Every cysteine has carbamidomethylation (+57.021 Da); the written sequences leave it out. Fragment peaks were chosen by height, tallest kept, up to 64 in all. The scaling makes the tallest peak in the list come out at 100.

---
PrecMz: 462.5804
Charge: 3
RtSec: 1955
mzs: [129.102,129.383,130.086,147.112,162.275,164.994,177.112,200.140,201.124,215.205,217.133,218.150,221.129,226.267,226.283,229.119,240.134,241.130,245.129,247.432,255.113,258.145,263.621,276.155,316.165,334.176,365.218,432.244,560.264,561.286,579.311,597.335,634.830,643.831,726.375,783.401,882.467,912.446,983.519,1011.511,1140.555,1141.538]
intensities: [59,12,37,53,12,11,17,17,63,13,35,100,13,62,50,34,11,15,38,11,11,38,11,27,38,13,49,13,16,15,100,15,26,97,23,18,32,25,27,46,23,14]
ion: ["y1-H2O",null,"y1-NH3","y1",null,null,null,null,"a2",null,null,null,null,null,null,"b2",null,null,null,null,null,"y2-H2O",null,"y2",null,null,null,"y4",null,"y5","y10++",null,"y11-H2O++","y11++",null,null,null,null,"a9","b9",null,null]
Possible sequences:
* VETRPLEEGVEK 99%
Calculated monoisotopic mass: 1384.7198 Da
Mass error: -0.3 ppm
Share of listed intensity explained: 47%
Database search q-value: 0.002
Protein match: ACT domain-containing protein (CHLRE_01g055453v5, A0A2K3E8D8)
Protein's organism: Chlamydomonas reinhardtii
Order not fixed by the main ion series: T3-E7

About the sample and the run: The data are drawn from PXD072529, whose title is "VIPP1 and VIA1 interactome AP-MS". The study's record names Synechocystis sp. PCC 6803 and Chlamydomonas reinhardtii. The sample: extract: co-immunoprecipitation eluate, in-gel trypsin digest. Protease: trypsin. Fragmentation type: HCD.